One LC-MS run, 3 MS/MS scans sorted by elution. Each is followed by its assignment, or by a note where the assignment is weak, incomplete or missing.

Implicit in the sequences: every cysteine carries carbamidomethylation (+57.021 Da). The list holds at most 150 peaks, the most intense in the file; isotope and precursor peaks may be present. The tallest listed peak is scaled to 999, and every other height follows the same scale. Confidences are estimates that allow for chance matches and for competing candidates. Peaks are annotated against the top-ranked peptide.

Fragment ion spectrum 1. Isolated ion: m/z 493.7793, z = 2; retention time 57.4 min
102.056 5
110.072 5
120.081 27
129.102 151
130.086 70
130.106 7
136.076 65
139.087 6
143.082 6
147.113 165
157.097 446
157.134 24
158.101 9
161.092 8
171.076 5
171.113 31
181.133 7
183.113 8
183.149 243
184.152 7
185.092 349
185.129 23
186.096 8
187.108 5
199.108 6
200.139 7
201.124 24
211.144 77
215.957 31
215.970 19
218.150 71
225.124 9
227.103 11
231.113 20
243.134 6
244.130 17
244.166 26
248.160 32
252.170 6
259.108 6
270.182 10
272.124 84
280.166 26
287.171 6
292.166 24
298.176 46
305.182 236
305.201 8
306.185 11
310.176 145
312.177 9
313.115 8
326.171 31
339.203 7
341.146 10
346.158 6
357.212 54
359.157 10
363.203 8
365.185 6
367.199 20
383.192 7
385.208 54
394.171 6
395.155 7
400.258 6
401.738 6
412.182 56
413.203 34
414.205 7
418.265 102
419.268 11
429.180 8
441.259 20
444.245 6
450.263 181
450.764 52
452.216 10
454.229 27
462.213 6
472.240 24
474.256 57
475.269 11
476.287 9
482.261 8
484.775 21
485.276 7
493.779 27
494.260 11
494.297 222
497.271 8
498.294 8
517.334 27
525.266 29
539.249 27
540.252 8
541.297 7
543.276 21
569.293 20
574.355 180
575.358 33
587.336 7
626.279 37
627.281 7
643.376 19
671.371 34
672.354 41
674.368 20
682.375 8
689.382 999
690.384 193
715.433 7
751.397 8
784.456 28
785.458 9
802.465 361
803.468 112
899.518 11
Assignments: 147.113 y(1) +K, 218.150 y(2) +A, 305.182 y(3) +S, 418.265 y(4) +I, 517.334 y(5) +V, 574.355 y(6) +G, 689.382 y(7) +N[+0.9840], 802.465 y(8) +I, 401.738 y(8)(2+), 899.518 y(9) +P, 450.263 y(9)(2+), 185.092 b(2) +SP, 298.176 b(3) +I, 413.203 b(4) +N[+0.9840], 569.293 b(6) +GV, 682.375 b(7) +I, 129.102 y(1)-H2O, 130.086 y(1)-NH3, 200.139 y(2)-H2O, 201.124 y(2)-NH3, 287.171 y(3)-H2O, 400.258 y(4)-H2O, 671.371 y(7)-H2O, 672.354 y(7)-NH3, 784.456 y(8)-H2O, 441.259 y(9)-H2O(2+), 280.166 b(3)-H2O, 452.216 b(5)-H2O, 751.397 b(8)-H2O, 157.097 a(2), 270.182 a(3), 385.208 a(4), 541.297 a(6), 484.775 p-H2O(2+), 493.779 p(2+), 183.149 int PI-CO, 211.144 int PI, 272.124 int N[+0.9840]GV, 326.171 int PIN[+0.9840], 357.212 int GVIS, 383.192 int PIN[+0.9840]G, 482.261 int PIN[+0.9840]GV, 130.106 y(1)-H2O 13C, 158.101 a(2) 13C, 184.152 int PI-CO 13C, 186.096 b(2) 13C, 306.185 y(3) 13C, 414.205 b(4) 13C, 419.268 y(4) 13C, 450.764 y(9)(2+) 13C, 485.276 p-H2O(2+) 13C, 575.358 y(6) 13C, 690.384 y(7) 13C, 785.458 y(8)-H2O 13C, 803.468 y(8) 13C
Leading candidate: SPIN[+0.9840]GVISAK
Confidence in the match: 0.99
Explained intensity: 78%

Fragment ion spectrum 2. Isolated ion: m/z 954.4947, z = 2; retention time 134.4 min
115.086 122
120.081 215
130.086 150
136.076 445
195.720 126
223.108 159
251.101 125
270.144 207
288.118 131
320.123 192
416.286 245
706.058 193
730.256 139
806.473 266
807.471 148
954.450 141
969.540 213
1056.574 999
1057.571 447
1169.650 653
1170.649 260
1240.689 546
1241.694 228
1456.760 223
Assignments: 416.286 y(4), 806.473 y(7) +YNL, 969.540 y(8) +Y, 1056.574 y(9) +S, 1169.650 y(10) +L, 1240.689 y(11) +A, 1456.760 y(13) +SE, 130.086 y(1)-NH3, 270.144 b(3)-H2O, 223.108 int SY-CO, 251.101 int SY, 288.118 int SEA, 136.076 Y immonium, 807.471 y(7) 13C, 1057.571 y(9) 13C, 1170.649 y(10) 13C, 1241.694 y(11) 13C
Leading candidate: LSSYSEALSYYNLGVIK via the M+1 peak
Confidence in the match: 0.90
Explained intensity: 83%

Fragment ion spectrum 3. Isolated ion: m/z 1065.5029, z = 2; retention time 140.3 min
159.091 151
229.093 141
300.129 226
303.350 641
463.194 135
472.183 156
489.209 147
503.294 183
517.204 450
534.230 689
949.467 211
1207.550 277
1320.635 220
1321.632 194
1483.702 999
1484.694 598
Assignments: none made
Leading candidate: unknown

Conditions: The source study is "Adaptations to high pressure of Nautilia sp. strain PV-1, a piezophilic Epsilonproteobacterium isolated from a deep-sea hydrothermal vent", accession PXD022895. Sampled organism(s): Nautilia sp. PV-1. Sample conditions: strain: PV-1; material: cells; genome: NZ_CP026530. Digest: trypsin. Instrument for these spectra: Q Exactive HF.